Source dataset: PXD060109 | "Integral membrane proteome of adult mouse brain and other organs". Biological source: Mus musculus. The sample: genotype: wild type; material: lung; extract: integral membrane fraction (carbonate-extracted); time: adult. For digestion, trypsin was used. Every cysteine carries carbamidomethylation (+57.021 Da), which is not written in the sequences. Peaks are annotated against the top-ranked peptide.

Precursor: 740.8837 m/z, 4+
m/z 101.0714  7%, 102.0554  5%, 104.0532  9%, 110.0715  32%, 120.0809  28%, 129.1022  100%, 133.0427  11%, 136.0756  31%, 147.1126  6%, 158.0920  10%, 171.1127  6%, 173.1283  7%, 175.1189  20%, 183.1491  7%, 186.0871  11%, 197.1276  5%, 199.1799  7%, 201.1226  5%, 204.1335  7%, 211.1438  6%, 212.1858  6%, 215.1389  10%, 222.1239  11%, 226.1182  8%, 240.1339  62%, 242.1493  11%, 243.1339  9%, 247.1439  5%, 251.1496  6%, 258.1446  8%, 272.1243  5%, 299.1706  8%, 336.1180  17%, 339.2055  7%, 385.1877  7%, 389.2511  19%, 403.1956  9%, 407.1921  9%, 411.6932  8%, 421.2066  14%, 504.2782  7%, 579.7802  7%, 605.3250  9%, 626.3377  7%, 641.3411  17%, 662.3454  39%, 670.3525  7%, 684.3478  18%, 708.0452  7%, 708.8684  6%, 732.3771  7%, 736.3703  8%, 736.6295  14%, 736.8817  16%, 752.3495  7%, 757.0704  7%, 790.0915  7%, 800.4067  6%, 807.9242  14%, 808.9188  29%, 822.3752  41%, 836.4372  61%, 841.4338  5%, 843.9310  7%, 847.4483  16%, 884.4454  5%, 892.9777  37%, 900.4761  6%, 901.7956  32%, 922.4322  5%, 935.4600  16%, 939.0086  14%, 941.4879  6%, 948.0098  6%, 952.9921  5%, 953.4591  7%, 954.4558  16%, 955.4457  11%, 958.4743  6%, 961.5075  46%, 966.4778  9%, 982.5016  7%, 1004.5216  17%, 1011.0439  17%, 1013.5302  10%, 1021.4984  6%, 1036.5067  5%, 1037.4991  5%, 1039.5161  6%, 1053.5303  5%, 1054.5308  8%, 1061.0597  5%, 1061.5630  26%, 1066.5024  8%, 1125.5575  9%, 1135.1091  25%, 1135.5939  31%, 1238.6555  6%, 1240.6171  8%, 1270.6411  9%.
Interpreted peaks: 102.0554 -> a1, 104.0532 -> immonium M, 110.0715 -> immonium H, 120.0809 -> immonium F, 133.0427 -> immonium C(cam), 136.0756 -> immonium Y, 158.0920 -> y1-NH3, 171.1127 -> internal-LG, 173.1283 -> internal-TV-CO, 175.1189 -> y1, 197.1276 -> internal-PV, 201.1226 -> internal-TV, 215.1389 -> internal-TI, 240.1339 -> b2-H2O, 247.1439 -> internal-VF, 251.1496 -> internal-HL, 258.1446 -> b2, 272.1243 -> internal-GDV, 336.1180 -> internal-YGD, 389.2511 -> y3, 403.1956 -> b3-H2O, 411.6932 -> y7 2+, 421.2066 -> b3, 504.2782 -> y4, 579.7802 -> b10-H2O 2+, 605.3250 -> y5, 641.3411 -> y17 3+, 662.3454 -> y6, 708.0452 -> y19 3+, 736.6295 -> precursor-NH3 4+, 736.8817 -> precursor-NH3 4+ M+1, 757.0704 -> y20 3+, 790.0915 -> y21 3+, 807.9242 -> y14 2+, 822.3752 -> y7, 836.4372 -> y15 2+, 847.4483 -> y23 3+, 892.9777 -> y16 2+, 901.7956 -> y24 3+, 922.4322 -> b8-H2O, 935.4600 -> y8, 939.0086 -> b17-H2O 2+, 948.0098 -> b17 2+, 952.9921 -> y17-NH3 2+, 961.5075 -> y17 2+, 1004.5216 -> b18-H2O 2+, 1011.0439 -> y18 2+, 1013.5302 -> b18 2+, 1021.4984 -> b9-H2O, 1039.5161 -> b9, 1061.0597 -> b19-H2O 2+, 1061.5630 -> y19 2+, 1066.5024 -> y9, 1135.1091 -> y20 2+
Possible peptides:
  EKYGDVFTVHLGPRPVVMLCGTDTIR, probability 0.99
Molecular formula: C131H210N36O38S2 | Error: +0.3 ppm | Matched intensity: 64% | Bond coverage: 18 of 25 | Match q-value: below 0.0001 | Residues whose order the peaks leave open: E1-K2, G4-D5, P13-V17, T24-I25